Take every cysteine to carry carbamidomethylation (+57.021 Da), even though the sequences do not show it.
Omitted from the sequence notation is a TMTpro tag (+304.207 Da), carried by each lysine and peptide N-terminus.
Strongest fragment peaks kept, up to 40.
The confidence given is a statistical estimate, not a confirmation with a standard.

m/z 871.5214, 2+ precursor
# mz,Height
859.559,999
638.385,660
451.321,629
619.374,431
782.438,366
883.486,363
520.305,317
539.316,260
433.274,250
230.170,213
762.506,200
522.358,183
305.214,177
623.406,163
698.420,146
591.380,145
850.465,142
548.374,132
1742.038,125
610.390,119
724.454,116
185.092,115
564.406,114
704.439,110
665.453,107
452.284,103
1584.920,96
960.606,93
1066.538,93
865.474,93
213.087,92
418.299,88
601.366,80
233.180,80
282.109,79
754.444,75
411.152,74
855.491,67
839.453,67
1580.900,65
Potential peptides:
1. QSVYTPPTIK (confident, 99%)
PTMs: only the fixed ones; Theoretical neutral mass: 1741.0271 Da; Precursor error: +0.6 ppm; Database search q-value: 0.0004; From protein: Protein phosphatase 1 regulatory subunit 1C (PPP1R1C, Q8WVI7); Protein's organism: Homo sapiens; Measured neutral mass: 1741.028 Da; Residues whose order the peaks leave open: none
Annotation: 451.321: y1, 564.406: y2, 665.453: y3, 762.506: y4, 859.559: y5, 960.606: y6, 433.274: b1, 520.305: b2, 619.374: b3, 782.438: b4, 883.486: b5, 601.366: b3-18, 865.474: b5-18, 591.380: a3, 754.444: a4, 855.491: a5, 1742.038: precursor, 305.214: cleaved tag

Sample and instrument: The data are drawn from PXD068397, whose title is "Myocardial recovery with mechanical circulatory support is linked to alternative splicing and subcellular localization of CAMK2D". The sample is from Homo sapiens. Proteolysis: trypsin. MS/MS acquired on Q Exactive HF-X. Charge deconvolution was applied to those fragments whose charge was readable.